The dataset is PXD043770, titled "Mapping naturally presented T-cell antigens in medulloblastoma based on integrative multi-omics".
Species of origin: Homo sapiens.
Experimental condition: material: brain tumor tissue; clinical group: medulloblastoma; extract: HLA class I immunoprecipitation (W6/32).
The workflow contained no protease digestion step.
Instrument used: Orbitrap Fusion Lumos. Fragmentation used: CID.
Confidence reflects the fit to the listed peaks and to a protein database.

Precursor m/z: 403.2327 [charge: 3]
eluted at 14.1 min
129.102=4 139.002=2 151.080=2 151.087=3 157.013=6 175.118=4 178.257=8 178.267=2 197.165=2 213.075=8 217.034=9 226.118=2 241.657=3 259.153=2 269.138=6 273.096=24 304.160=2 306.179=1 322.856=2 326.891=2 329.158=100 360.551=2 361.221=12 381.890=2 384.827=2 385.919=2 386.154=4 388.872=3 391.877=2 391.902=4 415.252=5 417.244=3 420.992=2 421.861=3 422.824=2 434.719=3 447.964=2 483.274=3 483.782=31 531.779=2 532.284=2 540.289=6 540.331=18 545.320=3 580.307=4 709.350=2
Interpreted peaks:
y1 +R	175.118
y2 +E	304.160
y3 +I	417.244
y4 +Y	580.307
y5 +E	709.350
y7++ +KK	483.274
y8++ +N	540.289
y8-NH3++	531.779
b2-NH3	226.118
b4-NH3++	241.657
b5-NH3++	306.179
y8-NH3++ M+1	532.284
Best hit: KNKKEYIER (good, 90%)
Modifications: none
Chemical formula: C53H90N16O16
Monoisotopic mass: 1206.6721 Da
Measured neutral mass: 1206.676 Da
Order taken from the database: none